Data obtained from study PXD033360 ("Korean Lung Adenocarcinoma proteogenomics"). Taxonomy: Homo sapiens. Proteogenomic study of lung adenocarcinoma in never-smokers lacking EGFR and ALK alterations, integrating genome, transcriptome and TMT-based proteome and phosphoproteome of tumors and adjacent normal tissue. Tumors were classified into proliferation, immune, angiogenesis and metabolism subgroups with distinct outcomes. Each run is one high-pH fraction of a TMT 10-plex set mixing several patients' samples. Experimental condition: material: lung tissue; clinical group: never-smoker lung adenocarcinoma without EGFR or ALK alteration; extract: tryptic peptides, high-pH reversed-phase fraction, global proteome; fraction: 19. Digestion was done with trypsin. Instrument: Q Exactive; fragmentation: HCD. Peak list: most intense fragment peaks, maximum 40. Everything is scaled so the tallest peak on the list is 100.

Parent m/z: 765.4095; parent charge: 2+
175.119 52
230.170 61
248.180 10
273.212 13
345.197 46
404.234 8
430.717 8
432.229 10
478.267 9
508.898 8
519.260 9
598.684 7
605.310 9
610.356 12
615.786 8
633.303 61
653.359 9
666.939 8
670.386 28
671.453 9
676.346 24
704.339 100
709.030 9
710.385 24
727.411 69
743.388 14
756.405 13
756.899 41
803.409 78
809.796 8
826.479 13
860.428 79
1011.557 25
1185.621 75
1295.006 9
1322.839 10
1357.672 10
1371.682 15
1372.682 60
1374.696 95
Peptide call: (+229.16)-DSSNAVGPPTTVR [high]
PTMs: a TMT 6/10/11-plex tag on the N-terminus; Chemical formula: C61[13C]4H109N18[15N]O23; Calculated monoisotopic mass: 1528.8048 Da; Mass error: -0.2 ppm; Share of listed intensity explained: 72%; Bonds covered: 8 of 12; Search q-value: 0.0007; Protein: Extracellular sulfatase Sulf-1 (SULF1, Q8IWU6); Location: 601-613; Protein's organism: Homo sapiens
Peak identities: y1 at 175.119, intact tag at 230.170, b1 at 345.197, a2 at 404.234, b2 at 432.229, b3 at 519.260, a4 at 605.310, b4 at 633.303, y6-NH3 at 653.359, y6 at 670.386, a5 at 676.346, b5 at 704.339, y7-NH3 at 710.385, y7 at 727.411, precursor-H2O^2 at 756.405, precursor-NH3^2 at 756.899, b6 at 803.409, y8 at 826.479, b7 at 860.428, y10 at 1011.557, y12 at 1185.621